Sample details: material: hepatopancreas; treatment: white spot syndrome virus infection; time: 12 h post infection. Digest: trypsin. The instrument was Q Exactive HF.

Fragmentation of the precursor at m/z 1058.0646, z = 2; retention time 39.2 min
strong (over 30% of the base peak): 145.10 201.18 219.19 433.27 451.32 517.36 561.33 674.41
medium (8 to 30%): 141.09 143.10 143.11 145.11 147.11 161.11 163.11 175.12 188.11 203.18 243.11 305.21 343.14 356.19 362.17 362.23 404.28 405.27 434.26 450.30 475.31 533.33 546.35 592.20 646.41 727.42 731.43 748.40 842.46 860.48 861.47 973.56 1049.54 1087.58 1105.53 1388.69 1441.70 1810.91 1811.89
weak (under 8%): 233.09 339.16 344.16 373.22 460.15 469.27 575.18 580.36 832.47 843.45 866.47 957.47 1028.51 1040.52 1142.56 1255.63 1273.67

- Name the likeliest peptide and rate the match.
    (+304.21)-QQIGELNADDFEK(+304.21) | 99%

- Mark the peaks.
  305.21: cleaved tag
405.27: a1
433.27: b1
451.32: y1
533.33: a2
561.33: b2
580.36: y2
646.41: a3
674.41: b3
727.42: y3
731.43: b4
832.47: a5
842.46: y4
843.45: b5-17
860.48: b5
957.47: y5
973.56: b6
1028.51: y6
1049.54: parent-17(2+)
1087.58: b7
1142.56: y7
1255.63: y8
1273.67: b9
1388.69: b10
1441.70: y10